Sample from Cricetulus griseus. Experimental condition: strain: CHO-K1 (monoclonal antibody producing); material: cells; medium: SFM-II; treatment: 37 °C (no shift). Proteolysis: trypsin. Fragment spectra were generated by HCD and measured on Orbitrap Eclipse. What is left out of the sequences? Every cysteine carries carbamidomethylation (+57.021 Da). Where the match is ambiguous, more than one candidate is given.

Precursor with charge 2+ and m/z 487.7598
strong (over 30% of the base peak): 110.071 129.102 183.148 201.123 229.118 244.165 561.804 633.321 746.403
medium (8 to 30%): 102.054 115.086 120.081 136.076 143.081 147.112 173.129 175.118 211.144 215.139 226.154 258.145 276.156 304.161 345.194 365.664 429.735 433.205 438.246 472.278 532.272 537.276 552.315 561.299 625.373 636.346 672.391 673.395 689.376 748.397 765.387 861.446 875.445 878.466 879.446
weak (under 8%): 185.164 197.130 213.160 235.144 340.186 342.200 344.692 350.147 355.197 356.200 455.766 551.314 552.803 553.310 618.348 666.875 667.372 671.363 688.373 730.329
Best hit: VELTVEER, very strong
Calculated monoisotopic mass: 973.5080 Da | Precursor mass error: -3.1 ppm | Cleavages seen: 7 of 7 | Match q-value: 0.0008 | Protein match: 14-3-3 protein epsilon (LOC100753603, A0A8C2LRM9) | Order not shown by the fragments: none
Peaks accounted for: imm(E) = 102.054, y_1 = 175.118, a_2 = 201.123, b_2 = 229.118, y_2 = 304.161, b_3 = 342.200, y_3 = 433.205, y_4 = 532.272, y_5 = 633.321, b_6 = 671.363, y_6 = 746.403, y_7 = 875.445